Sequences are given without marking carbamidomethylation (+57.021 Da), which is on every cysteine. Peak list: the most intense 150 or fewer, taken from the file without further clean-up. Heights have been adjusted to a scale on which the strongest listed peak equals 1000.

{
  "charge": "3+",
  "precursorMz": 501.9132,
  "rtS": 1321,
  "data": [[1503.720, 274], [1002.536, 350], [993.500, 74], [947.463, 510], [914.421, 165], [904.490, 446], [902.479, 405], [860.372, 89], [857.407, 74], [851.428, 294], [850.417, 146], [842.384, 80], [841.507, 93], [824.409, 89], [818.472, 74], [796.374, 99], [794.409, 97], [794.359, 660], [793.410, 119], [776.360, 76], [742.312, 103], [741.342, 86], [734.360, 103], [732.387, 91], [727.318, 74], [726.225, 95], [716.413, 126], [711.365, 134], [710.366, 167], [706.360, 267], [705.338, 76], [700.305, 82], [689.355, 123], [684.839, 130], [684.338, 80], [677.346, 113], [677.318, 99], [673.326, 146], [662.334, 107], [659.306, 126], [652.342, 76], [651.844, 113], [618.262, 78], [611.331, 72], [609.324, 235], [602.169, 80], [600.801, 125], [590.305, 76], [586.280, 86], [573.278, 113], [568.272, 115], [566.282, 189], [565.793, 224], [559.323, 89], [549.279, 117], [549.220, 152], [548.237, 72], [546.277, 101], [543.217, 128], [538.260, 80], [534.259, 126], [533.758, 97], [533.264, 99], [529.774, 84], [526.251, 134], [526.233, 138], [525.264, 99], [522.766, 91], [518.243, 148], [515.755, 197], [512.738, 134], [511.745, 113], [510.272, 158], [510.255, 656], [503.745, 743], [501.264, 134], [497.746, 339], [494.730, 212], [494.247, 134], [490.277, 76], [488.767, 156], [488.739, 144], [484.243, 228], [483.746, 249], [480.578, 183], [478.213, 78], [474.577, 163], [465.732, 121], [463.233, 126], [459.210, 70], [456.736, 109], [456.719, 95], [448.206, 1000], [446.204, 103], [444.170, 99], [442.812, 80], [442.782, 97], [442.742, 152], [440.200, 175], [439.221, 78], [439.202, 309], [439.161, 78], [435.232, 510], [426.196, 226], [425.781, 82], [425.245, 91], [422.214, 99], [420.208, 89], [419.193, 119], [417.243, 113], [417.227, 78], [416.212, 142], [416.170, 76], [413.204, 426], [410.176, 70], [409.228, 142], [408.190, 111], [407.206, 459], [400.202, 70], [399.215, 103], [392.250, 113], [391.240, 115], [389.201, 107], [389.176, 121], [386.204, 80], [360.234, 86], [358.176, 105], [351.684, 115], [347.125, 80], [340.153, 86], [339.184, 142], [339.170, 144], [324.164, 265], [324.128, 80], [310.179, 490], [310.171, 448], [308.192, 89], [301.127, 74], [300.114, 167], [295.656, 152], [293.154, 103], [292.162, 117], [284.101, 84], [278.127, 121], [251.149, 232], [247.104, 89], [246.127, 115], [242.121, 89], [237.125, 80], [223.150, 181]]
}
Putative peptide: HLTTHGM[Oxidation]TVAEYK, probability 0.99
Mods: oxidation on M7 | Chemical formula: C65H102N18O21S | Monoisotopic mass: 1502.7188 Da | Precursor error: -0.7 ppm | Share of listed intensity explained: 30% | Bonds covered: 9 of 12 | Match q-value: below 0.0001 | Protein: ROS/MUCR transcriptional regulator MucR1 (mucR1, A0A0H3C569) | Protein positions: 86-98 | Measured neutral mass: 1502.718 Da
Fragment ions: 251.149: b2, 292.162: y2-H2O, 293.154: y2-NH3, 295.656: b5²⁺, 310.179: y2, 324.164: b6²⁺, 419.193: internal M[Oxidation]TVA, 420.208: y7-H2O²⁺, 435.232: b4-H2O, 439.202: b8-H2O²⁺, 439.221: y3, 448.206: b8²⁺, 480.578: parent-CH4SO³⁺, 488.739: b9-H2O²⁺, 494.247: y9-CH4SO²⁺, 497.746: b9²⁺, 510.255: y4, 526.251: y9²⁺, 533.264: b10²⁺, 590.305: b5, 609.324: y5, 710.366: y6, 711.365: y6 M+1, 776.360: b7-H2O, 793.410: y7-CH4SO, 794.359: b7, 794.409: y7-CH4SO M+1, 857.407: y7, 914.421: y8, 1503.720: parent

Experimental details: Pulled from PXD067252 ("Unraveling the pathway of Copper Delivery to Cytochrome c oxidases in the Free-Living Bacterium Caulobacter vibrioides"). Derived from Caulobacter vibrioides NA1000. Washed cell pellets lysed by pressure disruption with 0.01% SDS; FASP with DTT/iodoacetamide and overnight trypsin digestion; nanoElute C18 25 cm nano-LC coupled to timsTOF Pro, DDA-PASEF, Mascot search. Sample details: strain: NA1000; material: whole cells. Protease: trypsin. MS used: timsTOF Pro.